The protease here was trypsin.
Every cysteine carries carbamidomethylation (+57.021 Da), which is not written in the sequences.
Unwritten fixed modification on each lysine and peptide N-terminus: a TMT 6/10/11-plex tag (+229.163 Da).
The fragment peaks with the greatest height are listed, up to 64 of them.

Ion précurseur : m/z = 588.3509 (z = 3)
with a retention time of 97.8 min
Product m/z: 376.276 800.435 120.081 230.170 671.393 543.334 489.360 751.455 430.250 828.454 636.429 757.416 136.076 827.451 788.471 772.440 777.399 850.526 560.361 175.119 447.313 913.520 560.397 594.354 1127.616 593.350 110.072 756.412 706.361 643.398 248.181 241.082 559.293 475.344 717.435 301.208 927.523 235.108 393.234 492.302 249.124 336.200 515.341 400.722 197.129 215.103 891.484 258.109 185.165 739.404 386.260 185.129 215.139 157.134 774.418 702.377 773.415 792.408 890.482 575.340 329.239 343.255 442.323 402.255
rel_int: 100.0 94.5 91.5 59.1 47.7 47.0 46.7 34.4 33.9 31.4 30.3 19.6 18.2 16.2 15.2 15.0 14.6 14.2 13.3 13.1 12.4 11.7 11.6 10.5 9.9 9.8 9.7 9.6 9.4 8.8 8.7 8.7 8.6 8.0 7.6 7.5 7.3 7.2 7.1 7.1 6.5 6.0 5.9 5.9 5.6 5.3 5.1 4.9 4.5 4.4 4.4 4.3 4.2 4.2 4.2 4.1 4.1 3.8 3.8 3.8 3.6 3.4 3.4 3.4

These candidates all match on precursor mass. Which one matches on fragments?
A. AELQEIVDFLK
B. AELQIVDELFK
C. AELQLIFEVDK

The peptide is AELQEIVDFLK (A).

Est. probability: 0.99
Annotated peaks: {"376.28": "y1", "489.36": "y2", "636.43": "y3", "751.46": "y4", "850.53": "y5", "301.21": "b1", "430.25": "b2", "543.33": "b3", "671.39": "b4", "800.44": "b5", "913.52": "b6", "1127.62": "b8", "402.26": "a2", "515.34": "a3", "643.40": "a4", "772.44": "a5", "215.10": "int. VD", "258.11": "int. QE", "120.08": "Imm-F", "230.17": "tag ion"}